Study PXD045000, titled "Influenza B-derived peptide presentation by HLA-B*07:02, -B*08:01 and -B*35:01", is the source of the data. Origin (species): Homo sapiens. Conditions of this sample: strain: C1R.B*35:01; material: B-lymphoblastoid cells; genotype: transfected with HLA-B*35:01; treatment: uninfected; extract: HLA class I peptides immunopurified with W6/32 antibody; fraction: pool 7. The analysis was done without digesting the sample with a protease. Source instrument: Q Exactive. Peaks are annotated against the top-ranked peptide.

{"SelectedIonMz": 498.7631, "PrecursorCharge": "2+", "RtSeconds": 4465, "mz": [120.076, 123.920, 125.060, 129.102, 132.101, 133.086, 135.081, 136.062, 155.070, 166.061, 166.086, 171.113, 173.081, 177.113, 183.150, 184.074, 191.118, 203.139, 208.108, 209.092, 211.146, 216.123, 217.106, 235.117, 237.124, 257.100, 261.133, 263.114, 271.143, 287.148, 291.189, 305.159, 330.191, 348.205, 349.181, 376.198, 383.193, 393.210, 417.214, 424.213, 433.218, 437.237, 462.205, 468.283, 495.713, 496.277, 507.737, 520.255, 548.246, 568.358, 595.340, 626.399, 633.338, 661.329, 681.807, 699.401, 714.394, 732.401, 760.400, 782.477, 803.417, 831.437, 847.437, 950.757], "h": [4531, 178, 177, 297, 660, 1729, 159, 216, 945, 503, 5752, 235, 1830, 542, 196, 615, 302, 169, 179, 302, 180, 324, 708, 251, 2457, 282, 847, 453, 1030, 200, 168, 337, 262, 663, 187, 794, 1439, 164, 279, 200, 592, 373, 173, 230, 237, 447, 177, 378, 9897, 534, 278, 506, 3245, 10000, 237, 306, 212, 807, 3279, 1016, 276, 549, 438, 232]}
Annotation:
* 166.086 = y1 +F
* 237.124 = y2 +A
* 235.117 = b2 +HP
* 433.218 = b4 +PT
* 548.246 = b5 +D
* 661.329 = b6 +L
* 760.400 = b7 +V
* 831.437 = b8 +A
* 217.106 = b2-H2O
* 208.108 = b4-H2O++
* 520.255 = a5
* 633.338 = a6
* 732.401 = a7
* 171.113 = int(VA)
Likeliest peptide: HPPTDLVAF
Reliability: 99%
Mods: none; Calculated mass: 995.5076 Da; Precursor mass error: +4.0 ppm; Matched intensity: 59%; Bonds covered: 6 of 8; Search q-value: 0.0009; Source protein: Zinc finger protein 197 (ZNF197, O14709); Protein's organism: Homo sapiens; Stretches of unproven order: H1-P2, P3-T4